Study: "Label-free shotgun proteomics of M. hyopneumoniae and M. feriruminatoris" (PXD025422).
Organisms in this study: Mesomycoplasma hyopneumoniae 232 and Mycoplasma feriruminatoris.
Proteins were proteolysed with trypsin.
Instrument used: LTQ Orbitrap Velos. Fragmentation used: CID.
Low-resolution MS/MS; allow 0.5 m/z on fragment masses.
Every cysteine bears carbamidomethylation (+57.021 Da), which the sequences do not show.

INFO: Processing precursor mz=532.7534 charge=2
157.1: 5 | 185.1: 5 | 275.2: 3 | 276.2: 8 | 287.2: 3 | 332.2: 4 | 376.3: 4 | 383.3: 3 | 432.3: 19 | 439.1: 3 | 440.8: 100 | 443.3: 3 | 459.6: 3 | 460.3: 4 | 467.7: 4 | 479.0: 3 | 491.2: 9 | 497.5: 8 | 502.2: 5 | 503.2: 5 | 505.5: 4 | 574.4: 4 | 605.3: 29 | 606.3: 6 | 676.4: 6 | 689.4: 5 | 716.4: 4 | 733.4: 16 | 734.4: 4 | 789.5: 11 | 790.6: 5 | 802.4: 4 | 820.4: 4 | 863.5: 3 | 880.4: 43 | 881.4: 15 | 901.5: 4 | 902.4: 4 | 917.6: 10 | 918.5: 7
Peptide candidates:
#1 AIFQNN[+0.9840]GGDK	99%
Calculated mass: 1063.4934 Da
Precursor mass error: -1.1 ppm
Explained intensity: 77%
Bonds covered: 7 of 9
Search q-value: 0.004
Source protein: Phospholipid/glycerol acyltransferase domain-containing protein (mhp652, Q5ZZQ5)
Measured neutral mass: 1063.492 Da
Residues whose order the peaks leave open: G7-D9
Assignments: {"440.8": "y8(2+)", "880.4": "y8", "605.3": "y6", "432.3": "a4", "733.4": "y7", "881.4": "y8 M+1", "491.2": "y5", "497.5": "y9(2+)", "918.5": "b9", "606.3": "y6 M+1", "185.1": "b2", "157.1": "a2", "689.4": "b6", "376.3": "y4", "460.3": "b4", "332.2": "b3", "901.5": "b9-NH3", "716.4": "y7-NH3", "734.4": "y7 M+1", "574.4": "b5", "443.3": "b4-NH3", "863.5": "y8-NH3"}